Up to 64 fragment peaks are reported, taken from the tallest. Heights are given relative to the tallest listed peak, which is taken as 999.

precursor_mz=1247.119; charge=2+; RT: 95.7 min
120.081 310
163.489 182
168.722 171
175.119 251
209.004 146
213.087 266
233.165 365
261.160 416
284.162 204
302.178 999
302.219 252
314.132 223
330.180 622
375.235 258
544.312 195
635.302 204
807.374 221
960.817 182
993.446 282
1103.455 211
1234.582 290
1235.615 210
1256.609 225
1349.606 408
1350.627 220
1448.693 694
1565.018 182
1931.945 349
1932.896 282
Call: FLSITPDTGLVDLQADETSDTVR (90%)
Mods: none
Molecular formula: C107H173N27O41
Explained intensity: 58%
Bonds covered: 9 of 22
Protein's organism: Phaeodactylum tricornutum
Neutral mass: 2492.223 Da
Order not fixed by the main ion series: F1-L2, S3-T5, P6-L10, L13-Q14, A15-D16, E17-D20, T21-V22
Assigned peaks: y1 175.119, y3 375.235, y7 807.374, y9 993.446, y11 1234.582, y12 1349.606, y13 1448.693, y18 1931.945, b2 261.160, b3-H2O 330.180, b5-H2O 544.312, a2 233.165, int(PD) 213.087, int(TPD) 314.132, imm(F) 120.081

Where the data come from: Species of origin: Phaeodactylum tricornutum. Sample conditions: strain: Pt1 CCMP2561; material: cells; time: 7 days. Peptides were generated by digestion with trypsin. These are HCD spectra acquired on Q Exactive HF.